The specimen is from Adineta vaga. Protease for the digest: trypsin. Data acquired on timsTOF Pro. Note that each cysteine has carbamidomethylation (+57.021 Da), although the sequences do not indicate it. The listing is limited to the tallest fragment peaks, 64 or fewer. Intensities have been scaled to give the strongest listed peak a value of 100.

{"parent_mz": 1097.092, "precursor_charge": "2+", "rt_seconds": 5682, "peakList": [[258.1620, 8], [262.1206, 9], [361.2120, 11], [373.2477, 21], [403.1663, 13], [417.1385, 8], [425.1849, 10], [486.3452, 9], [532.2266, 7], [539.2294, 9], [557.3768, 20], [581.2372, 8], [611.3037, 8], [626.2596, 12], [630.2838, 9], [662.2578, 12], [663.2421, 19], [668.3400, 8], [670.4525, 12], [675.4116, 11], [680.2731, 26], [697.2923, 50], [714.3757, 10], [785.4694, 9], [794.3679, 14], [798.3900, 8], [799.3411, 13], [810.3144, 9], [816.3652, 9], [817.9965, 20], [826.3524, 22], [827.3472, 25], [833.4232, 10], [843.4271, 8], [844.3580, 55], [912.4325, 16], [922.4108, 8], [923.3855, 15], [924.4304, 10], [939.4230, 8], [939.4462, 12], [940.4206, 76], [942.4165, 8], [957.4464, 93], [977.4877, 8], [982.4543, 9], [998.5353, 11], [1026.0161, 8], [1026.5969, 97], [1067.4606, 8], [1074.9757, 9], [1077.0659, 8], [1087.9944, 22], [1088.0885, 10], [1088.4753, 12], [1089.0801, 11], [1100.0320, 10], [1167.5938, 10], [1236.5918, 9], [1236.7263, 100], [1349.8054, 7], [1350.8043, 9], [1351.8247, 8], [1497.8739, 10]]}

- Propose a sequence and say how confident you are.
  FNYNSAFLPLPDGSIALVVR
Probability: 0.99
Next best: none close

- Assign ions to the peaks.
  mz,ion
262.1206,b2
425.1849,b3
486.3452,y4
539.2294,b4
557.3768,y5
626.2596,b5
670.4525,y6
675.4116,y13²⁺
680.2731,b6-NH3
697.2923,b6
816.3652,a7
826.3524,b7-H2O
827.3472,b7-NH3
844.3580,b7
939.4462,b8-H2O
940.4206,b8-NH3
957.4464,b8
1026.5969,y10
1088.0885,prec-H2O²⁺
1167.5938,b10
1236.7263,y12
1349.8054,y13
1350.8043,y13+i

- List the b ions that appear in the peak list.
  b2, b3, b4, b5, b6, b7, b8 and b10.

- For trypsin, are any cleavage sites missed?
  None were missed.